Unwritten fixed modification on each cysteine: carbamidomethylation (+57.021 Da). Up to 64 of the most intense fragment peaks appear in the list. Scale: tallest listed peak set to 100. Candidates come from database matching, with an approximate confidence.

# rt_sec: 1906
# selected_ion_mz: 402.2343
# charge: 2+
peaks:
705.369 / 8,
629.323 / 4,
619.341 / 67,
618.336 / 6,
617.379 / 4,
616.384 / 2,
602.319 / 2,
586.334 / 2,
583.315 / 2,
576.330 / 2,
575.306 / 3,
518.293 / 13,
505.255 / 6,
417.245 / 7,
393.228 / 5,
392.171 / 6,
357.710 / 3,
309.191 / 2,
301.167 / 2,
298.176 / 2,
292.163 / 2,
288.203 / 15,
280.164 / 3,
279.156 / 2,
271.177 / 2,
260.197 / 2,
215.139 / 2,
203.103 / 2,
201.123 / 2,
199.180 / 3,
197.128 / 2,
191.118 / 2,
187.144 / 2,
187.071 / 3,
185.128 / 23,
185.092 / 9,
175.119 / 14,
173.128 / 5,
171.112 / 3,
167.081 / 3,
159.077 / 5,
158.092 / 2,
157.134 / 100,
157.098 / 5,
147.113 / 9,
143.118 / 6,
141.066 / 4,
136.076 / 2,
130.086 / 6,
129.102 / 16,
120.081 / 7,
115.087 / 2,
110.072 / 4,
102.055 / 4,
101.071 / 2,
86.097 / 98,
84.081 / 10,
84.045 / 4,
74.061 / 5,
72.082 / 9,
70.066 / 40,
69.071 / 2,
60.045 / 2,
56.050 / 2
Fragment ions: 175.119 [y1] | 288.203 [y2] | 417.245 [y3] | 518.293 [y4] | 619.341 [y5] | 185.128 [b2] | 158.092 [y1-NH3] | 271.177 [y2-NH3] | 602.319 [y5-NH3] | 301.167 [y5-H2O^2+] | 357.710 [y6-H2O^2+] | 157.134 [a2] | 393.228 [parent-H2O^2+] | 185.092 [int TT-H2O] | 187.144 [int IT-CO] | 197.128 [int IT-H2O] | 203.103 [int TT] | 215.139 [int IT] | 74.061 [imm T] | 84.045 [imm E-H2O] | 86.097 [imm L/I] | 102.055 [imm E]
Leading candidate: AITTEIR (likely) or AITTELR (unlikely)
Leucine and isoleucine cannot be told apart here.
Measured neutral mass: 802.454 Da

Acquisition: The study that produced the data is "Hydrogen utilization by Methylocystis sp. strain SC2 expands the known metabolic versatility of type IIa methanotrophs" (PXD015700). Biological source: Methylocystis hydrogenophila. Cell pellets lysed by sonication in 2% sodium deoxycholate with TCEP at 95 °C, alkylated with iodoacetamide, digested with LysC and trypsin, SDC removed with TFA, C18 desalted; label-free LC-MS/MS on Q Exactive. Sample details: strain: SC2; material: cells. The peptides result from digestion with trypsin. Measured on Q Exactive.